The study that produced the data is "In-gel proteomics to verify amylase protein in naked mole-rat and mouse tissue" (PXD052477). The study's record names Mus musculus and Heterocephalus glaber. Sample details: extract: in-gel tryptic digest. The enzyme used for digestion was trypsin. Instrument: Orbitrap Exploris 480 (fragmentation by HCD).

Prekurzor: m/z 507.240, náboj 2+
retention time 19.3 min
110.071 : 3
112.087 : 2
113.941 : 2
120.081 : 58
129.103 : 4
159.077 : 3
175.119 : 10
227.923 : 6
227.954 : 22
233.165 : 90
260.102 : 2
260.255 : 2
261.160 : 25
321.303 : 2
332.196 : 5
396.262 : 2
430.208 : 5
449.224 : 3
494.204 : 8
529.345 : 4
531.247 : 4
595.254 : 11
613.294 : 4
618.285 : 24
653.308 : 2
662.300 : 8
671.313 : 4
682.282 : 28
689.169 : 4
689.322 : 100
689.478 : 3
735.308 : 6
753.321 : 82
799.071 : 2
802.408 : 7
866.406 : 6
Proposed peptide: FIASTGM[Oxidation]DR
How sure: low
Lower-ranked matches: FLASTGM[Oxidation]DR - low
Leucine and isoleucine cannot be told apart here.
Neutral mass: 1012.465 Da
Peak labels for the leading candidate: y1 = 175.119, y4 = 494.204, y5 = 595.254, y6 = 682.282, y7 = 753.321, y8 = 866.406, b2 = 261.160, b3 = 332.196, y4-CH4SO = 430.208, y6-CH4SO = 618.285, y7-CH4SO = 689.322, y7-H2O = 735.308, y8-CH4SO = 802.408, a2 = 233.165, internal-AS = 159.077, immonium R-NH3 = 112.087, immonium F = 120.081